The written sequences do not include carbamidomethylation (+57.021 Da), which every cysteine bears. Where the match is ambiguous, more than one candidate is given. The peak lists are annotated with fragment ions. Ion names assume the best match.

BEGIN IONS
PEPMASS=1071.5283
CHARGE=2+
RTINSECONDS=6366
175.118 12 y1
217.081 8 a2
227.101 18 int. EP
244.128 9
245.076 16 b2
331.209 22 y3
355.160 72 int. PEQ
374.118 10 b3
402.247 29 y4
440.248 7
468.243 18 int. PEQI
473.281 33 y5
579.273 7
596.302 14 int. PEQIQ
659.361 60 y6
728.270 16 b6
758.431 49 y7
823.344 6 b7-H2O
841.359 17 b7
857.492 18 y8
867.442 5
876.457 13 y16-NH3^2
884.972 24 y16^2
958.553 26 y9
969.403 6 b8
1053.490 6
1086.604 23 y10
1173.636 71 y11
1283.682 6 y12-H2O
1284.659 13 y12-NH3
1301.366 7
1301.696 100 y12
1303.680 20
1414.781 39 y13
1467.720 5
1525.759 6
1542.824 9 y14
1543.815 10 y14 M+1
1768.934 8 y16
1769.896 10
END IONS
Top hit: DEEPEQIQSQTVVWAAGVR 99%
PTMs: none
Monoisotopic mass: 2141.0389 Da
Cleavages seen: 15 of 18
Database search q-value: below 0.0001
From protein: NAD-disulfide oxidoreductase (BATR1942_13880, A0ABM5M0M1)
Position in protein: 249-267
Species: Bacillus atrophaeus
Measured neutral mass: 2141.042 Da
Order not fixed by the main ion series: D1-E2, P4-E5, G17-V18

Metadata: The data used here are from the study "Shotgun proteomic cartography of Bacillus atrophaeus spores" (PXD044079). The sample was sourced from Bacillus atrophaeus ATCC 9372. The sample: strain: ATCC 9372; material: spores; extract: SDS-PAGE single band, trypsin digest. Protein digestion was performed with trypsin. Acquisition instrument: Q Exactive HF.